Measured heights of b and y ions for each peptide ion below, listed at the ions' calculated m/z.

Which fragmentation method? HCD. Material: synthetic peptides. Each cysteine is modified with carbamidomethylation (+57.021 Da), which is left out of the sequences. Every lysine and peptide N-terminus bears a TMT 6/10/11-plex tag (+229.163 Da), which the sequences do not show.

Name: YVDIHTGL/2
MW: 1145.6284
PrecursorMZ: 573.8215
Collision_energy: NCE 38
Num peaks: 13
132.102 30 y1
189.123 50 y2
290.171 30 y3
393.234 70 b1
427.230 50 y4
429.240 110 b5^2+
479.763 60 b6^2+
492.302 50 b2
508.274 50 b7^2+
540.314 20 y5
607.329 999 b3
720.413 430 b4
857.472 20 b5

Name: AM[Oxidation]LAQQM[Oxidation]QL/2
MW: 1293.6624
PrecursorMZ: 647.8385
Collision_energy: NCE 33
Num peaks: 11
132.102 40 y1
260.160 260 y2
301.207 60 b1
407.196 210 y3
448.243 160 b2
535.254 30 y4
561.327 490 b3
632.364 999 b4
760.422 889 b5
888.481 759 b6
1035.516 250 b7

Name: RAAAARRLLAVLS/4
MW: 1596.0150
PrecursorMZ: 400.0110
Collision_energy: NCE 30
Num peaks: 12
106.050 180 y1
193.639 20 b1^2+
219.134 70 y2
328.212 20 b7^3+
365.907 10 b8^3+
403.602 60 b9^3+
427.281 699 b10^3+
460.303 999 b11^3+
497.998 160 b12^3+
604.899 20 b9^2+
640.417 110 b10^2+
689.951 60 b11^2+

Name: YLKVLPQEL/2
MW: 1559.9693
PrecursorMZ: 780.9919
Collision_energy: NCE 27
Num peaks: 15
389.203 20 y3
393.234 80 b1
481.826 150 b4^2+
486.256 679 y4
506.318 50 b2
538.368 999 b5^2+
586.894 50 b6^2+
599.340 90 y5
650.923 350 b7^2+
715.445 699 b8^2+
863.576 60 b3
962.644 120 b4
1055.666 30 y7
1075.728 490 b5
1168.750 30 y8

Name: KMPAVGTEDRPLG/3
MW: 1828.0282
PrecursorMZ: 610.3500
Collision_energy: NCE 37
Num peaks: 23
189.123 60 y2
286.176 360 y3
294.218 719 b1^2+
359.738 809 b2^2+
408.264 160 b3^2+
442.277 769 y4
443.783 999 b4^2+
493.317 519 b5^2+
521.828 270 b6^2+
557.304 330 y5
572.352 270 b7^2+
587.428 280 b1
636.873 290 b8^2+
686.347 90 y6
694.386 470 b9^2+
718.469 130 b2
787.394 90 y7
844.416 500 y8
886.558 90 b4
943.484 260 y9
1014.521 110 y10
1111.574 549 y11
1242.615 140 y12

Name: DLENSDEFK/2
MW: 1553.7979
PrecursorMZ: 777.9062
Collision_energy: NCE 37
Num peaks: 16
345.197 999 b1
376.276 490 y1
458.281 330 b2
523.344 390 y2
587.324 460 b3
652.387 480 y3
701.367 260 b4
767.414 110 y4
788.399 110 b5
854.446 180 y5
903.426 629 b6
968.489 210 y6
1032.468 300 b7
1097.531 120 y7
1179.537 110 b8
1210.615 150 y8

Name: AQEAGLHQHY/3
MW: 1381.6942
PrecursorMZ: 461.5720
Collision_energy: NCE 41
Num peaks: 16
182.081 130 y1
292.632 80 y4^2+
301.207 629 b1
319.140 320 y2
429.266 999 b2
447.199 30 y3
468.759 40 b7^2+
532.788 30 b8^2+
558.308 939 b3
584.258 70 y4
629.346 290 b4
686.367 719 b5
754.363 20 y6
799.451 330 b6
825.400 20 y7
936.510 40 b7

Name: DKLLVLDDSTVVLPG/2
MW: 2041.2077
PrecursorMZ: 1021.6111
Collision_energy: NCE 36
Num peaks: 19
173.092 438 y2
286.176 70 y3
345.197 70 b1
628.405 508 b7^2+
685.918 806 b8^2+
702.455 35 b2
729.434 614 b9^2+
779.958 999 b10^2+
829.492 298 b11^2+
879.027 105 b12^2+
928.623 105 b4
1027.692 123 b5
1140.776 53 b6
1255.803 53 b7
1370.830 53 b8
1457.862 18 b9
1558.909 35 b10
1657.978 18 b11
1757.046 18 b12

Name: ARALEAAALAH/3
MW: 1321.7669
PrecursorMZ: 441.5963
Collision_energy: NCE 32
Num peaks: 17
156.077 919 y1
227.114 140 y2
229.158 20 b2^2+
340.198 10 y3
385.740 60 b5^2+
411.235 20 y4
421.258 60 b6^2+
456.777 340 b7^2+
482.272 20 y5
492.295 999 b8^2+
548.837 529 b9^2+
553.309 20 y6
584.356 240 b10^2+
841.509 10 b6
912.546 50 b7
983.584 210 b8
1096.668 20 b9

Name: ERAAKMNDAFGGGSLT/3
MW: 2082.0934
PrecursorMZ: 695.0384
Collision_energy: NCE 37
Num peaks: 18
120.066 300 y1
233.150 180 y2
258.161 30 b2^2+
359.213 30 b1
507.827 40 b5^2+
515.314 30 b2
573.347 40 b6^2+
586.351 10 b3
630.368 80 b7^2+
657.388 10 b4
687.882 999 b8^2+
723.400 250 b9^2+
796.935 190 b10^2+
825.445 150 b11^2+
853.956 190 b12^2+
882.467 440 b13^2+
925.983 400 b14^2+
982.525 20 b15^2+

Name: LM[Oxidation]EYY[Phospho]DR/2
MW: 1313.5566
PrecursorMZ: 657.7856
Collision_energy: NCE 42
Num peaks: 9
175.119 999 y1
290.146 80 y2
343.254 340 b1
490.290 40 b2
533.176 50 y3
619.332 80 b3
696.239 190 y4
782.396 30 b4
825.281 30 y5

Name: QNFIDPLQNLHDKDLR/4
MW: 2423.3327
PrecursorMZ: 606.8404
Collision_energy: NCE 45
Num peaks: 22
120.081 579 immonium F
175.119 190 y1
288.203 689 y2
358.229 410 b1
380.748 30 y4^2+
403.230 20 y3
438.261 20 y5^2+
472.272 999 b2
506.790 30 y6^2+
563.333 30 y7^2+
619.340 440 b3
620.354 150 y8^2+
684.383 30 y9^2+
732.424 60 b4
740.925 20 y10^2+
760.488 70 y4
789.452 40 y11^2+
847.451 270 b5
875.515 30 y5
1012.574 30 y6
1125.658 10 y7
1239.701 20 y8

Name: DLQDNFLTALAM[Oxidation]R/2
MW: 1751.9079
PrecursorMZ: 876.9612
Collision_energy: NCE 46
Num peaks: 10
175.119 410 y1
345.197 999 b1
458.281 290 b2
586.340 250 b3
701.367 500 b4
815.410 440 b5
962.478 190 b6
1075.562 50 b7
1176.610 20 b8
1247.647 10 b9

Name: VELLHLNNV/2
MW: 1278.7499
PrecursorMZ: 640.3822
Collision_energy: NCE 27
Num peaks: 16
232.129 90 y2
329.239 30 b1
346.172 190 y3
411.258 759 b5^2+
458.281 60 b2
459.256 110 y4
467.800 430 b6^2+
524.821 979 b7^2+
571.365 90 b3
581.843 999 b8^2+
596.315 170 y5
684.449 460 b4
709.399 20 y6
821.508 380 b5
934.592 250 b6
1162.678 20 b8